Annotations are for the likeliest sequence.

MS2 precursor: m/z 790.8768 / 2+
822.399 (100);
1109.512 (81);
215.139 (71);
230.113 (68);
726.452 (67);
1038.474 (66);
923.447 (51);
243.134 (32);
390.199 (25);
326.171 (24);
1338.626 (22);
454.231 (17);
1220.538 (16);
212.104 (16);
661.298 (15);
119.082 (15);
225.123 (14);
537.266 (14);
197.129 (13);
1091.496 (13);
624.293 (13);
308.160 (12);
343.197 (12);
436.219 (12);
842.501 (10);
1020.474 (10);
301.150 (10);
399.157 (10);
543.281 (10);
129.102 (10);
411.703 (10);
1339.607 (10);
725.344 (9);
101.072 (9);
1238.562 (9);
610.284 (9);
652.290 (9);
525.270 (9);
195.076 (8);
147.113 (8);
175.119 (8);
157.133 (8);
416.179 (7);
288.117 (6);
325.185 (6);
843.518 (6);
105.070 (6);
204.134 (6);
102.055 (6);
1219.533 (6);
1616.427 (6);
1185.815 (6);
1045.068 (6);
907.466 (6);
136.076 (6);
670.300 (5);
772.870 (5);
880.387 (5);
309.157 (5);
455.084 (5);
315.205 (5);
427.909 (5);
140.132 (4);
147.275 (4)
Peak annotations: 147.11 (y1 +K) | 390.20 (y4 +GGE) | 537.27 (y5 +F) | 624.29 (y6 +S) | 725.34 (y7 +T) | 822.40 (y8 +P) | 411.70 (y8 2+) | 923.45 (y9 +T) | 1038.47 (y10 +D) | 1109.51 (y11 +A) | 1338.63 (y13 +TQ) | 243.13 (b2 +EI) | 543.28 (b5 +TQA) | 129.10 (y1-H2O) | 1091.50 (y11-H2O) | 1220.54 (y12-NH3) | 610.28 (y12-H2O 2+) | 661.30 (y13-NH3 2+) | 225.12 (b2-H2O) | 326.17 (b3-H2O) | 454.23 (b4-H2O) | 525.27 (b5-H2O) | 102.06 (a1) | 215.14 (a2) | 212.10 (int. TQ-H2O) | 230.11 (int. TQ) | 288.12 (int. ADT) | 301.15 (int. TQA) | 325.19 (int. ITQ-H2O) | 343.20 (int. ITQ) | 416.18 (int. TQAD) | 101.07 (immonium Q)
Possible identities:
#1 EITQADTPTSFGGEK, probability 0.99
Calculated monoisotopic mass: 1579.7366 Da; Protein: Phosphomethylpyrimidine synthase (thiC, Q2SUP3); Position in protein: 43-57; Protein's organism: Burkholderia thailandensis

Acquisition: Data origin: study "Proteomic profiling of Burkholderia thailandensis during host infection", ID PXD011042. Species in the dataset: Homo sapiens and Burkholderia thailandensis. Sample details: extract: total lysate (input); fraction: gel band 10. Proteolysis was carried out with trypsin. Note that the instrument was Q Exactive.